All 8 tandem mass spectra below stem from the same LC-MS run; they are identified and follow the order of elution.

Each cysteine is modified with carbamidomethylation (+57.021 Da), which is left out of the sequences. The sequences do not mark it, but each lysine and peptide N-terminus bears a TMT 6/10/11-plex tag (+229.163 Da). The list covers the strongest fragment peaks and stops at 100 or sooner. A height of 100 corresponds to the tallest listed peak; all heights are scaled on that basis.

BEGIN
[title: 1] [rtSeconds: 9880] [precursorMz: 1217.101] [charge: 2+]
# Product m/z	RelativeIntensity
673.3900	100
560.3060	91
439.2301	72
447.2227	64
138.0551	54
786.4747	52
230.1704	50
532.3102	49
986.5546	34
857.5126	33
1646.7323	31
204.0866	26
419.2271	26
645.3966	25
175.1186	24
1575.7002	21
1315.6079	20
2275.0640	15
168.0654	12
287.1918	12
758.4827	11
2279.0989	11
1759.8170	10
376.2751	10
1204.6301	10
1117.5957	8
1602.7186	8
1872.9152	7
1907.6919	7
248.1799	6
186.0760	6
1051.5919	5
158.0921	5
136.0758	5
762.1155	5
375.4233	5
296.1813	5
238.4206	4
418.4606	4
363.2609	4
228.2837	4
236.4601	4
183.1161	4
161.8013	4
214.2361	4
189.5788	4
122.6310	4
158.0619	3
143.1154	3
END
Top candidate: GCLLIAEMSSTGSLATGDYTR with an M+1 precursor
Est. probability: 99%
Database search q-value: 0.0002
Annotated peaks:
175.1186	y1+
439.2301	y3+
1315.6079	y13+
1575.7002	y15+
1646.7323	y16+
1759.8170	y17+
1872.9152	y18+
287.1918	b1+
447.2227	b2+
560.3060	b3+
673.3900	b4+
786.4747	b5+
857.5126	b6+
986.5546	b7+
1117.5957	b8+
1204.6301	b9+
158.0921	y1-NH3+
419.2271	a2+
532.3102	a3+
645.3966	a4+
758.4827	a5+
136.0758	immonium Y
230.1704	tag ion

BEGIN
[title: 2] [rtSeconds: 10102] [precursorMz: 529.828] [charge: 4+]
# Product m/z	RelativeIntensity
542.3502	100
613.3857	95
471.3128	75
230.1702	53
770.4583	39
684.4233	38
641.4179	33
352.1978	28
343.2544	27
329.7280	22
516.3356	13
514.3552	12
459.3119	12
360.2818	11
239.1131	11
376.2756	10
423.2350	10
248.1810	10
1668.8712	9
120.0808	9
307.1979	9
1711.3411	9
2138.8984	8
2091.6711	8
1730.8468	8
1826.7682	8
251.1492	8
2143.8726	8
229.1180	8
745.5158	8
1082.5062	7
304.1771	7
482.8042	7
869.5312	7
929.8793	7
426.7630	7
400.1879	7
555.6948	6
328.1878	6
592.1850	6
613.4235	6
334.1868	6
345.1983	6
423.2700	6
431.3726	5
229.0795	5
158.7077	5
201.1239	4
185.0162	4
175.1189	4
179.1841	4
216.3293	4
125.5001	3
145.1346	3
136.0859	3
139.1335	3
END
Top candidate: LQAVEVVITHLAPGT[Dehydrated]K
Est. probability: 90%
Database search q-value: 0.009
Annotated peaks:
376.2756	y1+
459.3119	y2+
516.3356	y3+
613.3857	y4+
307.1979	y4++
684.4233	y5+
343.2544	b1+
471.3128	b2+
542.3502	b3+
641.4179	b4+
770.4583	b5+
869.5312	b6+
514.3552	a3+
613.4235	a4+
201.1239	int VE-CO
229.1180	int VE
239.1131	int TH
251.1492	int HL
328.1878	int VEV
334.1868	int ITH-H2O
352.1978	int ITH
423.2350	int THLA
230.1702	tag ion

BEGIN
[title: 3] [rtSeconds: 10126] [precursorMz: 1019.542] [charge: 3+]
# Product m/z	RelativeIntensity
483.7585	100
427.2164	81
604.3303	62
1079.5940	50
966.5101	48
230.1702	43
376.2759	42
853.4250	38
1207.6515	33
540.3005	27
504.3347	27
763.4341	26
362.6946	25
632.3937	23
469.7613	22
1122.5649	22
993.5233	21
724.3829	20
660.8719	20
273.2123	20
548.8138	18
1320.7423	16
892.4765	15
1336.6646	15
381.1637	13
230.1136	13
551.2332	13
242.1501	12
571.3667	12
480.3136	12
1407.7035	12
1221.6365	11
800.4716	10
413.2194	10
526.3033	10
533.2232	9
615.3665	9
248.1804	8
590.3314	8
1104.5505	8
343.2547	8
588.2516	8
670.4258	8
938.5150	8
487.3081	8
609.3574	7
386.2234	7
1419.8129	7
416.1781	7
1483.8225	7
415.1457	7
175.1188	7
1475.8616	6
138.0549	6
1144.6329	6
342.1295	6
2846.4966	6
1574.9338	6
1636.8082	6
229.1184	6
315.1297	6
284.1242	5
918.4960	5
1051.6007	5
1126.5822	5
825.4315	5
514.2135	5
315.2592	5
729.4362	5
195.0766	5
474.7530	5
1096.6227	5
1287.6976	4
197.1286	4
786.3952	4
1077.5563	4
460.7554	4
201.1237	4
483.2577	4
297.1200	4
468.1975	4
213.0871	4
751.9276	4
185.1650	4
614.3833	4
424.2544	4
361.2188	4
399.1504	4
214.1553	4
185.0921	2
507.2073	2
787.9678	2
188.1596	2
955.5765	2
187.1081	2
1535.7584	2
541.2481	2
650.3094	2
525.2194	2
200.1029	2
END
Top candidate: LHEDELLQLVTQADVETEMQQK with an M+1 precursor
Est. probability: 99%
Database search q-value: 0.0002
Annotated peaks:
376.2759	y1+
504.3347	y2+
632.3937	y3+
763.4341	y4+
892.4765	y5+
993.5233	y6+
1122.5649	y7+
1221.6365	y8+
1336.6646	y9+
1407.7035	y10+
1535.7584	y11+
1636.8082	y12+
343.2547	b1+
480.3136	b2+
609.3574	b3+
724.3829	b4+
362.6946	b4++
853.4250	b5+
427.2164	b5++
966.5101	b6+
483.7585	b6++
1079.5940	b7+
540.3005	b7++
1207.6515	b8+
604.3303	b8++
1320.7423	b9+
660.8719	b9++
1419.8129	b10+
487.3081	y2-NH3+
614.3833	y3-H2O+
615.3665	y3-NH3+
1104.5505	y7-H2O+
474.7530	b6-H2O++
751.9276	b11-H2O++
315.2592	a1+
825.4315	a5+
938.5150	a6+
1051.6007	a7+
200.1029	int QA
201.1237	int VT
214.1553	int LQ-CO
229.1184	int VE
230.1136	int TQ
242.1501	int LQ
315.1297	int QAD
416.1781	int TQAD
230.1702	tag ion

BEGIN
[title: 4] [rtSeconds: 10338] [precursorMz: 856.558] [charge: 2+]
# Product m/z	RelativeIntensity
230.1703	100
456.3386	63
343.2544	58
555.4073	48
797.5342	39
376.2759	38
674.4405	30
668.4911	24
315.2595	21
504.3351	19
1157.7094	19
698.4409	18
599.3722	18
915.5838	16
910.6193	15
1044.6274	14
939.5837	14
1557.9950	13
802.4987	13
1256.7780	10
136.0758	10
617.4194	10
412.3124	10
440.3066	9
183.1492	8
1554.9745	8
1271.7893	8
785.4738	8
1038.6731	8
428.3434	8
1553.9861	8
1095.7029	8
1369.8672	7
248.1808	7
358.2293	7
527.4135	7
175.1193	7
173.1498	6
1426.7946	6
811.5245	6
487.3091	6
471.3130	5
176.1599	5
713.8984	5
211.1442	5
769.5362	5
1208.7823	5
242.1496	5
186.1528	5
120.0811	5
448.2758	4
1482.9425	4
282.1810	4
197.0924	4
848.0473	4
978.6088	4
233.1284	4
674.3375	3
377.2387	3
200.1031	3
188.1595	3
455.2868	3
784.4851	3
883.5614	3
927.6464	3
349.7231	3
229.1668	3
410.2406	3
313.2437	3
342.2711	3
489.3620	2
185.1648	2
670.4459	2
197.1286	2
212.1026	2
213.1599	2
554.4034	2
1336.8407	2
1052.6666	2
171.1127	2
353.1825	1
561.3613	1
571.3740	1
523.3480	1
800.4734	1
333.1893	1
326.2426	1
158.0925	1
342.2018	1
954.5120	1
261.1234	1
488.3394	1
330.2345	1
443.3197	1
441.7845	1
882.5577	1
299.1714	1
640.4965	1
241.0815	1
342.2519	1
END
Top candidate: LLVLELQGLQK
Est. probability: 99%
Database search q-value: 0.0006 | Cleavage: one end was not made by the enzyme
Annotated peaks:
376.2759	y1+
504.3351	y2+
617.4194	y3+
674.4405	y4+
802.4987	y5+
915.5838	y6+
1044.6274	y7+
1157.7094	y8+
1256.7780	y9+
1369.8672	y10+
343.2544	b1+
456.3386	b2+
555.4073	b3+
668.4911	b4+
797.5342	b5+
910.6193	b6+
1038.6731	b7+
1095.7029	b8+
1208.7823	b9+
1336.8407	b10+
487.3091	y2-NH3+
785.4738	y5-NH3+
315.2595	a1+
428.3434	a2+
527.4135	a3+
640.4965	a4+
769.5362	a5+
848.0473	prec-NH3++
171.1127	int GL
185.1648	int LV-CO
213.1599	int LV
242.1496	int LQ
299.1714	int LQG
326.2426	int LVL
342.2018	int VLE
455.2868	int LVLE
230.1703	tag ion

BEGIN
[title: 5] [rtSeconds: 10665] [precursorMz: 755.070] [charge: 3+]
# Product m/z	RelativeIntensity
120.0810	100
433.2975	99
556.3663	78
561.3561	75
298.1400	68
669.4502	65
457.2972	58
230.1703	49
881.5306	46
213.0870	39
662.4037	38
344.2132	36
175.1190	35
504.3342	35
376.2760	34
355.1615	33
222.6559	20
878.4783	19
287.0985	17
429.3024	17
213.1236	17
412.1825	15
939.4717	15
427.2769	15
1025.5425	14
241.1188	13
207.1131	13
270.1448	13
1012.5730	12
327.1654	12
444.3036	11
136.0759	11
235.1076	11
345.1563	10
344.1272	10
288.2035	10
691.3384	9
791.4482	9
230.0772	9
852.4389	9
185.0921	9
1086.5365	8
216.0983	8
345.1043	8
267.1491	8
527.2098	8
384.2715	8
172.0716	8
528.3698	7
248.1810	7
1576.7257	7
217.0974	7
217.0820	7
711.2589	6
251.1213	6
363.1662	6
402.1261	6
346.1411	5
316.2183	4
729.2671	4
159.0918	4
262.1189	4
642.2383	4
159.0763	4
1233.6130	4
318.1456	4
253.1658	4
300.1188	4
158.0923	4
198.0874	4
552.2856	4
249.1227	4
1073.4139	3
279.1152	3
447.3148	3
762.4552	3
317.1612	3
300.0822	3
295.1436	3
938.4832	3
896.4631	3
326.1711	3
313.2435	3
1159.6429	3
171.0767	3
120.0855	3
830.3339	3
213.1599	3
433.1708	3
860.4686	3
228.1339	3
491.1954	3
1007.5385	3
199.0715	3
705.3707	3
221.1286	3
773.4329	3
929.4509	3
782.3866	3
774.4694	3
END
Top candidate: NLVLPDMFFSFYDLRR with an M+1 precursor
Est. probability: 98%
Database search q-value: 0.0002
Annotated peaks:
175.1190	y1+
444.3036	y3+
222.6559	y3++
552.2856	y8++
691.3384	y10++
344.2132	b1+
457.2972	b2+
556.3663	b3+
669.4502	b4+
881.5306	b6+
1012.5730	b7+
1159.6429	b8+
158.0923	y1-NH3+
427.2769	y3-NH3+
705.3707	y5-NH3+
852.4389	y6-NH3+
938.4832	y7-H2O+
939.4717	y7-NH3+
1086.5365	y8-NH3+
1233.6130	y9-NH3+
1576.7257	y12-NH3+
316.2183	a1+
429.3024	a2+
528.3698	a3+
326.1711	int LPD
344.1272	int PDM
491.1954	int PDMF
120.0810	immonium F
136.0759	immonium Y
230.1703	tag ion

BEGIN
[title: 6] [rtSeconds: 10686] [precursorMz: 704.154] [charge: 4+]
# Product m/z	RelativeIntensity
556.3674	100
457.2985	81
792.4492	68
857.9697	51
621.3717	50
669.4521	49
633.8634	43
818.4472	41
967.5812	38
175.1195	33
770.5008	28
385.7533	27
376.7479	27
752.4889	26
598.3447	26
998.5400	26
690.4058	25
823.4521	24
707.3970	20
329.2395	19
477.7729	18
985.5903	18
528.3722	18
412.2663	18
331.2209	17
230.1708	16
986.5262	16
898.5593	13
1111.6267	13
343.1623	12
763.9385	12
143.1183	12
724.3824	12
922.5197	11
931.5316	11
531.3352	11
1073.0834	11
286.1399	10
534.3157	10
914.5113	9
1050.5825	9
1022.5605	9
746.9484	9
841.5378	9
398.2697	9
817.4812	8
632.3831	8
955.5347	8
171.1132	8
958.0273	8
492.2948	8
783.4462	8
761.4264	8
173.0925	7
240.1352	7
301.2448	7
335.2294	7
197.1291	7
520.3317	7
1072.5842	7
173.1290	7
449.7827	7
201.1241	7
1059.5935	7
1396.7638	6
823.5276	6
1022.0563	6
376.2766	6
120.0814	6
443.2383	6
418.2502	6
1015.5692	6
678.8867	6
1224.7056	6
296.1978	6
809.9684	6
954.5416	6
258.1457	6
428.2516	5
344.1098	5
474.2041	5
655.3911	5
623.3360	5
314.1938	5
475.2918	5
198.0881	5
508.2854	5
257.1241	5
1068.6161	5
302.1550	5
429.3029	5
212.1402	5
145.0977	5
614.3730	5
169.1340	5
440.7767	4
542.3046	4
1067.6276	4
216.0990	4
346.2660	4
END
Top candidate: VQVLTAGSLMGLGDIISQQLVERR with an M+1 precursor
Est. probability: 99%
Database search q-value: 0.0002
Annotated peaks:
175.1195	y1+
331.2209	y2+
1015.5692	y8+
508.2854	y8++
621.3717	y10++
678.8867	y11++
707.3970	y12++
763.9385	y13++
792.4492	y14++
857.9697	y15++
914.5113	y16++
958.0273	y17++
1022.0563	y19++
1072.5842	y20++
329.2395	b1+
457.2985	b2+
556.3674	b3+
669.4521	b4+
770.5008	b5+
841.5378	b6+
898.5593	b7+
985.5903	b8+
314.1938	y2-NH3+
443.2383	y3-NH3+
542.3046	y4-NH3+
655.3911	y5-NH3+
783.4462	y6-NH3+
998.5400	y8-NH3+
1111.6267	y9-NH3+
1224.7056	y10-NH3+
1396.7638	y12-NH3+
752.4889	b5-H2O+
823.5276	b6-H2O+
967.5812	b8-H2O+
301.2448	a1+
429.3029	a2+
528.3722	a3+
143.1183	int GL-CO
145.0977	int TA-CO
171.1132	int GL
173.0925	int TA
173.1290	int SL-CO
198.0881	int SQ-H2O
201.1241	int SL
216.0990	int SQ
240.1352	int GSL-H2O
257.1241	int QQ
258.1457	int GSL
286.1399	int LGD
302.1550	int LMG
343.1623	int GLGD
230.1708	tag ion
1022.5605	y19++ iso1
1073.0834	y20++ iso1

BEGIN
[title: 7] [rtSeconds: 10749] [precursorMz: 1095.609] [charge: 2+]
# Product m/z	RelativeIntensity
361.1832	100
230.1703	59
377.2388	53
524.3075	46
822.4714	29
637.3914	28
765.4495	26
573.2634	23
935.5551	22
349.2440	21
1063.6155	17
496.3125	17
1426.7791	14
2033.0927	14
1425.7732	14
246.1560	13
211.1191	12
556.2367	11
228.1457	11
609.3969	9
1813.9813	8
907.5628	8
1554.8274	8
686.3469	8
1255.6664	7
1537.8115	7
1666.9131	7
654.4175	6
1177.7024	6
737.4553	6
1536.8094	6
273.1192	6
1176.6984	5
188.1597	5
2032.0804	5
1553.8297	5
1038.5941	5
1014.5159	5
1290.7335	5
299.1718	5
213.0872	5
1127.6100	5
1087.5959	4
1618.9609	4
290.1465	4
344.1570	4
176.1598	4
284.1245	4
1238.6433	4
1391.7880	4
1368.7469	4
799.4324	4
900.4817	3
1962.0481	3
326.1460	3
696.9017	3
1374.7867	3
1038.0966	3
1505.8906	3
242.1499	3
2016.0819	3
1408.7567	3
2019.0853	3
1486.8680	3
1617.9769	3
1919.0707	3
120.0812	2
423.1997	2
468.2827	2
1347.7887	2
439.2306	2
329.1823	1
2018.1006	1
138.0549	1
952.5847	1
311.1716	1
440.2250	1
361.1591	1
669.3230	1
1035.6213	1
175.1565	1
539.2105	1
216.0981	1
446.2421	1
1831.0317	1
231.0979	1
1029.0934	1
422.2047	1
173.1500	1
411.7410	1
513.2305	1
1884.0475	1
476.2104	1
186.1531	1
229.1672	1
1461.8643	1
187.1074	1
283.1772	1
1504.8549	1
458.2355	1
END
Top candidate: FFLQGIQLNTILPDARD
Est. probability: 99%
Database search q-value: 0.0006 | Cleavage: one end was not made by the enzyme
Annotated peaks:
290.1465	y2+
361.1832	y3+
476.2104	y4+
573.2634	y5+
686.3469	y6+
799.4324	y7+
900.4817	y8+
1014.5159	y9+
1127.6100	y10+
1255.6664	y11+
1368.7469	y12+
1425.7732	y13+
1553.8297	y14+
1666.9131	y15+
1813.9813	y16+
377.2388	b1+
524.3075	b2+
637.3914	b3+
765.4495	b4+
822.4714	b5+
935.5551	b6+
1063.6155	b7+
1176.6984	b8+
1290.7335	b9+
1391.7880	b10+
1029.0934	b16++
273.1192	y2-NH3+
344.1570	y3-NH3+
556.2367	y5-NH3+
669.3230	y6-NH3+
1238.6433	y11-NH3+
1536.8094	y14-NH3+
1486.8680	b11-H2O+
1884.0475	b15-NH3+
349.2440	a1+
496.3125	a2+
609.3969	a3+
737.4553	a4+
907.5628	a6+
1035.6213	a7+
213.0872	int PD
216.0981	int NT
228.1457	int AR
242.1499	int LQ
284.1245	int PDA
299.1718	int LQG
311.1716	int LNT-H2O
329.1823	int LNT
440.2250	int PDAR
446.2421	int FLQG
120.0812	immonium F
230.1703	tag ion
1177.7024	b8+ iso1
1426.7791	y13+ iso1
1537.8115	y14-NH3+ iso1
1554.8274	y14+ iso1

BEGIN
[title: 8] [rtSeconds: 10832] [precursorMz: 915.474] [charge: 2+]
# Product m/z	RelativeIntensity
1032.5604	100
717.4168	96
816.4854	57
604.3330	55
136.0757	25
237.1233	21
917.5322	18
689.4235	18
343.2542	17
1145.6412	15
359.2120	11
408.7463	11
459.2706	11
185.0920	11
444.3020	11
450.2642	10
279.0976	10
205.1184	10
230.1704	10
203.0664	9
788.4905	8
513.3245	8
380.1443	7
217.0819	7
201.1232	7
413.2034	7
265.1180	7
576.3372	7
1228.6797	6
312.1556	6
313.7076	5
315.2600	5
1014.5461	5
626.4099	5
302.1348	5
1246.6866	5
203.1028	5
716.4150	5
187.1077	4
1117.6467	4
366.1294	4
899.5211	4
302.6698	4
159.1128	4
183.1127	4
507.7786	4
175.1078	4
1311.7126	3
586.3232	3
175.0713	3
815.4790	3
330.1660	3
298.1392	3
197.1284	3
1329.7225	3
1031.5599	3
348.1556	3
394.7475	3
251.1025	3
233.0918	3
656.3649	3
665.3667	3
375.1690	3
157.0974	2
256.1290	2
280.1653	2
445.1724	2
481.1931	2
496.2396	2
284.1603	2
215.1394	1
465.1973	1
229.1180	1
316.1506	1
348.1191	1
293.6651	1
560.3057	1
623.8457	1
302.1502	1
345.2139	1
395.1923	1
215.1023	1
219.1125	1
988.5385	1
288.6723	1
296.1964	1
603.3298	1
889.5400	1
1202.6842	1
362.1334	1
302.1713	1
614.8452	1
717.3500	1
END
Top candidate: LTCLVTDLTTYDSV
Est. probability: 99%
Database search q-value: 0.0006 | Cleavage: one end was not made by the enzyme
Annotated peaks:
205.1184	y2+
343.2542	b1+
444.3020	b2+
604.3330	b3+
717.4168	b4+
816.4854	b5+
917.5322	b6+
1032.5604	b7+
1145.6412	b8+
1246.6866	b9+
187.1077	y2-H2O+
302.1348	y3-H2O+
465.1973	y4-H2O+
586.3232	b3-H2O+
899.5211	b6-H2O+
1014.5461	b7-H2O+
1228.6797	b9-H2O+
1329.7225	b10-H2O+
315.2600	a1+
576.3372	a3+
689.4235	a4+
788.4905	a5+
889.5400	a6+
1117.6467	a8+
175.0713	int DS-CO
175.1078	int TT-CO
183.1127	int VT-H2O
185.0920	int TT-H2O
197.1284	int LT-H2O
201.1232	int VT
203.0664	int DS
203.1028	int TT
215.1394	int LT
217.0819	int TD
229.1180	int DL
237.1233	int TY-CO
251.1025	int YD-CO
265.1180	int TY
279.0976	int YD
298.1392	int VTD-H2O
312.1556	int TDL-H2O
316.1506	int VTD
330.1660	int TDL
348.1191	int YDS-H2O
362.1334	int TYD-H2O
366.1294	int YDS
375.1690	int TCL
380.1443	int TYD
481.1931	int TTYD
136.0757	immonium Y
230.1704	tag ion

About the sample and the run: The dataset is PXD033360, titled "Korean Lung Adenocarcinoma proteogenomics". This one is from Homo sapiens. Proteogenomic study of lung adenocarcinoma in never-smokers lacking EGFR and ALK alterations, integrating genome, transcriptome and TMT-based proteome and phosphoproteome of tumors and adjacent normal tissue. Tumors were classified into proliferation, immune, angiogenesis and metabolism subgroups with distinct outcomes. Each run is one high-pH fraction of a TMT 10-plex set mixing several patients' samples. Recorded for this sample: material: lung tissue; clinical group: never-smoker lung adenocarcinoma without EGFR or ALK alteration; extract: tryptic peptides, high-pH reversed-phase fraction, global proteome; fraction: 4. Proteins were digested with trypsin. Fragmentation by HCD; spectra measured on Q Exactive.